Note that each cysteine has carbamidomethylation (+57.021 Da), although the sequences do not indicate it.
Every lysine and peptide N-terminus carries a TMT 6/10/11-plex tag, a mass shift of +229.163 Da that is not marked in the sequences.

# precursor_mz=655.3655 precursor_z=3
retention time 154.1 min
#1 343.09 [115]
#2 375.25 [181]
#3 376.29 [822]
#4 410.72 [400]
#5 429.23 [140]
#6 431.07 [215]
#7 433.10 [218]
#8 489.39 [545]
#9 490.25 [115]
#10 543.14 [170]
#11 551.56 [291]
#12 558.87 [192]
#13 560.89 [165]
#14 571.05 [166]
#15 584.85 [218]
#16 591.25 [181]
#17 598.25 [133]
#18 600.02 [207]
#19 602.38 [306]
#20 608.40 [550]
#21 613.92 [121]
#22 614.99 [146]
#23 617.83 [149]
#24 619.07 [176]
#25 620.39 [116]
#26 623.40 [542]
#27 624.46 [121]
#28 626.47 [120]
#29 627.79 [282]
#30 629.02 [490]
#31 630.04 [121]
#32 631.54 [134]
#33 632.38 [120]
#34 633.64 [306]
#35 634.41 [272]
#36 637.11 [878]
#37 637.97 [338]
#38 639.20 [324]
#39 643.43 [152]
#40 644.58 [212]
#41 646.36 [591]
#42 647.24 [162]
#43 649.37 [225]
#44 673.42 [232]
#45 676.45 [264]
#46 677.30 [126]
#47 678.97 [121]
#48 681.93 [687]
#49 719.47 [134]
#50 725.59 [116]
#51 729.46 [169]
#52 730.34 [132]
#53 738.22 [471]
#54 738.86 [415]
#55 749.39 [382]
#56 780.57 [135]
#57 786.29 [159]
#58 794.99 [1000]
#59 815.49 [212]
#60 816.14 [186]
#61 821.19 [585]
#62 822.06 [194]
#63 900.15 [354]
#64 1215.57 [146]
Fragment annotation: 376.29 = y1 | 489.39 = y2 | 602.38 = y3 | 749.39 = y4 | 375.25 = y4²⁺ | 646.36 = b4 | 1215.57 = b9 | 608.40 = b9²⁺ | 681.93 = b10²⁺ | 738.22 = b11²⁺ | 794.99 = b12²⁺ | 729.46 = b11-H2O²⁺ | 649.37 = p-H2O³⁺ | 490.25 = y2 13C | 647.24 = b4 13C
ID: NSNTLNNDIM[Oxidation]LIK (prob. 0.99)
Monoisotopic mass: 1963.0814 Da | Precursor error: -3.4 ppm | Share of listed intensity explained: 36% | Backbone bonds with an ion: 5 of 12 | Neutral mass: 1963.075 Da | Specificity: one end was not made by the enzyme

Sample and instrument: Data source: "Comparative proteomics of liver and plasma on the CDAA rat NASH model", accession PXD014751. Organism: Rattus norvegicus. The sample: strain: Han Wistar (RjHan:WI); time: 12 weeks on diet; diet: CDAA and CSAA animals mixed in one TMT plex. Cleavage enzyme: trypsin. Instrument used: Orbitrap Fusion Lumos. Fragmentation used: CID. Fragment m/z values are accurate only to about 0.5.